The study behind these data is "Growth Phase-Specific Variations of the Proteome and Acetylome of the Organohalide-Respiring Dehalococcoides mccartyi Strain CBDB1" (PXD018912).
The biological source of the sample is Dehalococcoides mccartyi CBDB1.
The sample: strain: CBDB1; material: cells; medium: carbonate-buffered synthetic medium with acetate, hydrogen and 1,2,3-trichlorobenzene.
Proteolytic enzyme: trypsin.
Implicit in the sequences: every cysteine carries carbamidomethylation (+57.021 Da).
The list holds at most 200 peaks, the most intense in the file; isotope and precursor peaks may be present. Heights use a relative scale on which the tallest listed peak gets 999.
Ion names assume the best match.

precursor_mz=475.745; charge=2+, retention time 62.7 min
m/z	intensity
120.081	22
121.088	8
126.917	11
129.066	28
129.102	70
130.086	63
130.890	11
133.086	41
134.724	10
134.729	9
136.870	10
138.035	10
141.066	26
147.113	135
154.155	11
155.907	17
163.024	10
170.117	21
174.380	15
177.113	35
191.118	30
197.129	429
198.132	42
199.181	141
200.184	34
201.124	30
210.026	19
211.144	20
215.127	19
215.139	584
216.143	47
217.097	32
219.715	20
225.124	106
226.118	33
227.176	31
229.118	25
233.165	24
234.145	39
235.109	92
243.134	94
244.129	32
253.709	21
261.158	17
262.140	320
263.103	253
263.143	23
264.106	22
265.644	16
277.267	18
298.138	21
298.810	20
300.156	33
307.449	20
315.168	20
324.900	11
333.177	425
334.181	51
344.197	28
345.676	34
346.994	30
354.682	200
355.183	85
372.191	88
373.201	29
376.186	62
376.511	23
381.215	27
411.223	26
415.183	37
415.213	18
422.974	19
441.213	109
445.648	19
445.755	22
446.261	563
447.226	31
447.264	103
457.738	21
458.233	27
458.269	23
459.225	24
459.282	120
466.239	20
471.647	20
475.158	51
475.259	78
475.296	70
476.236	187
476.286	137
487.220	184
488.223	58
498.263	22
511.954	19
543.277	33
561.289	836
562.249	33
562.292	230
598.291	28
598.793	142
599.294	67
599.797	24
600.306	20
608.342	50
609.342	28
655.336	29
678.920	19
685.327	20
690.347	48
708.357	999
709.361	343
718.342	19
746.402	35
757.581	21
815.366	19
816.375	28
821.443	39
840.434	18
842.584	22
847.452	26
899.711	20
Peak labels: y1+ +K = 147.11 | y2+ +D = 262.14 | y3+ +A = 333.18 | y4+ +L = 446.26 | y5+ +D = 561.29 | y6+ +F = 708.36 | y6++ = 354.68 | y7+ +L = 821.44 | y7++ = 411.22 | b2+ +EL = 243.13 | y1-H2O+ = 129.10 | y1-NH3+ = 130.09 | y2-H2O+ = 244.13 | y3-H2O+ = 315.17 | y5-H2O+ = 543.28 | y6-H2O+ = 690.35 | y6-H2O++ = 345.68 | b2-H2O+ = 225.12 | b3-H2O+ = 372.19 | b4-H2O+ = 487.22 | b5-H2O+ = 600.31 | a2+ = 215.14 | internal DL-CO = 201.12 | internal DL = 229.12 | internal LF-CO = 233.17 | internal FD-CO = 235.11 | internal LF = 261.16 | internal FD = 263.10 | internal DLA = 300.16 | internal LFD = 376.19 | internal DLAD = 415.18 | internal FDLA = 447.23 | Imm-F = 120.08 | a2+ M+1 = 216.14 | y2+ M+1 = 263.14 | internal FD M+1 = 264.11 | y3+ M+1 = 334.18 | y6++ M+1 = 355.18 | y4+ M+1 = 447.26 | b4-H2O+ M+1 = 488.22 | y5+ M+1 = 562.29 | y6+ M+1 = 709.36
ID: ELFDLADK (99%)
Formula: C43H67N9O15 | Calculated mass: 949.4757 Da | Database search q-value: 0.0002 | Precursor neutral mass: 949.475 Da | Residues whose order the peaks leave open: none